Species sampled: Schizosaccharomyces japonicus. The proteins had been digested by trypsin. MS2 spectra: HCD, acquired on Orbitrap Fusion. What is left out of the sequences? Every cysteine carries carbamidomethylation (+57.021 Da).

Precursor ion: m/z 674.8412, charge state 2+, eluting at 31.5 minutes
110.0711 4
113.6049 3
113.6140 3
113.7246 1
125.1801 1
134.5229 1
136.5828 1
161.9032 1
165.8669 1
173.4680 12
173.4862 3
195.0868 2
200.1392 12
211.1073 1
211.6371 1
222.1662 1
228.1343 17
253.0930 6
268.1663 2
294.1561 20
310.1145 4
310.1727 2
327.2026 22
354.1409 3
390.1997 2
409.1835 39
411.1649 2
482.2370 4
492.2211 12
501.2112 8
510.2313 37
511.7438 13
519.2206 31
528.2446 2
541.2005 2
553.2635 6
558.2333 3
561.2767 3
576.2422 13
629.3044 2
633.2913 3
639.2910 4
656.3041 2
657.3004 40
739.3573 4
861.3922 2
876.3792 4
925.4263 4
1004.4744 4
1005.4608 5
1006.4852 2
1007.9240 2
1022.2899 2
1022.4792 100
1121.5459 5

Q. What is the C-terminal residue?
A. Lysine, written K.

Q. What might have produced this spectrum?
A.
1. NLVPGESVYNEK [99%]

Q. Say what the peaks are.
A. 1022.4792 -> y9, 327.2026 -> b3, 228.1343 -> b2, 511.7438 -> y9²⁺, 200.1392 -> a2, 553.2635 -> y4, 1121.5459 -> y10, 1005.4608 -> y9-NH3, 1004.4744 -> y9-H2O, 925.4263 -> y8, 739.3573 -> y6, 561.2767 -> y10²⁺, 633.2913 -> int. PGESVY, 390.1997 -> y3, 310.1727 -> b3-NH3, 211.1073 -> b2-NH3

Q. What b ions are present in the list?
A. b2 and b3.

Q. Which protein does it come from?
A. rRNA 2'-O-methyltransferase fibrillarin (fib1, B6JX17), residues 91 to 102.